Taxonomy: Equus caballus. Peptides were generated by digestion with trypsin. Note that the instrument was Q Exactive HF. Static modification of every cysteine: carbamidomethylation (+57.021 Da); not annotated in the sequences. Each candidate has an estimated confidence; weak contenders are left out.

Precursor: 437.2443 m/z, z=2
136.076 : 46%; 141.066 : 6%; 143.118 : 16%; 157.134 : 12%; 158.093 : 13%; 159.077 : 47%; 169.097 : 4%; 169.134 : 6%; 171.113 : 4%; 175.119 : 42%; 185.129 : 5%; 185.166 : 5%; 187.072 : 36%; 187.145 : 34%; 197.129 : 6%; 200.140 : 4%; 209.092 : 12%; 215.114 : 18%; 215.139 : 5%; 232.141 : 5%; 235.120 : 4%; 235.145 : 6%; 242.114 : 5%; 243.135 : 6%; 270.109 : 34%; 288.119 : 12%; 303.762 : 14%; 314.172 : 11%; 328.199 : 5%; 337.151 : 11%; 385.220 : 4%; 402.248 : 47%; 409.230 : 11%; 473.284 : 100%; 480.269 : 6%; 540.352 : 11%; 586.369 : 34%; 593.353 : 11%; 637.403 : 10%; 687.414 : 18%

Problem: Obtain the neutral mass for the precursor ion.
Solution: M = (m/z − 1.00728) × 2 = 872.474 Da.

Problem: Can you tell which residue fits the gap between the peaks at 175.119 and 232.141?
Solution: Spacing 57.022 -> glycine (G), residue mass 57.021.

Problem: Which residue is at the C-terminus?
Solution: R (arginine).

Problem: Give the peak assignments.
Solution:
  175.12 y1
  232.14 y2
  402.25 y4
  473.28 y5
  586.37 y6
  687.41 y7
  187.07 b2
  288.12 b3
  158.09 y1-NH3
  215.11 y2-NH3
  328.20 y3-NH3
  385.22 y4-NH3
  270.11 b3-H2O
  159.08 a2
  143.12 int GL-CO
  157.13 int LA-CO
  171.11 int GL
  185.13 int LA
  187.15 int TL-CO
  197.13 int TL-H2O
  215.14 int TL

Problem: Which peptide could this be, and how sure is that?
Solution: DATLAGLGR, very high